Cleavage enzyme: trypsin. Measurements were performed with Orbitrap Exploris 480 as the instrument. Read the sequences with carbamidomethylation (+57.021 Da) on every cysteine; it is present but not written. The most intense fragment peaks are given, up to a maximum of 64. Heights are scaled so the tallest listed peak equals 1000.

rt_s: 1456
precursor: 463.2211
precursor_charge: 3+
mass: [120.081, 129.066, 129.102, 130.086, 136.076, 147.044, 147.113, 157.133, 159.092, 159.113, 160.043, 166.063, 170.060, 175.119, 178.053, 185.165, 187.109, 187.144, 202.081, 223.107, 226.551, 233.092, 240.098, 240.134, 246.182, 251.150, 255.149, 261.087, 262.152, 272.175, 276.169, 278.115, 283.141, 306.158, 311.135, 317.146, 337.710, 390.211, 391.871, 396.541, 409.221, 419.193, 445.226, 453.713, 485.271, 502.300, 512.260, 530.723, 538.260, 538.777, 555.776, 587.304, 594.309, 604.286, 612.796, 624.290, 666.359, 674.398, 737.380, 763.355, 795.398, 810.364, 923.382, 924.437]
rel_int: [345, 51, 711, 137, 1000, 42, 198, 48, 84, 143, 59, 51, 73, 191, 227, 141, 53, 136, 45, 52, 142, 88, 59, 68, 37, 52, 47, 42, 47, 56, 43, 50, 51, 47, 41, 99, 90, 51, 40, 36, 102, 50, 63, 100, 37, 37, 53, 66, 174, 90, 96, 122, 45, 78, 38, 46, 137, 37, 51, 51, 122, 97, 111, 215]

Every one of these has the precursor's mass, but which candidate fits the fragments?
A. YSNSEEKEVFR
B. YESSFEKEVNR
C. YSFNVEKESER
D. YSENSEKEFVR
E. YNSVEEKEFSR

E: YNSVEEKEFSR. b and y ions matched to peaks: 3 for A, 2 for B, 2 for C, 2 for D and 11 for E.

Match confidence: very high, 99%
Peak annotations: {"175.119": "y1", "262.152": "y2", "409.221": "y3", "538.260": "y4", "666.359": "y5", "795.398": "y6", "924.437": "y7", "512.260": "y8++", "555.776": "y9++", "612.796": "y10++", "278.115": "b2", "604.286": "y10-NH3++", "261.087": "b2-NH3", "120.081": "immonium F", "136.076": "immonium Y"}
Probable second peptide in the scan: LVIHCGGCVNTR (3+, m/z 462.56): y2 276.169, y3 390.211, b7 737.380, y7 763.355, y8 923.382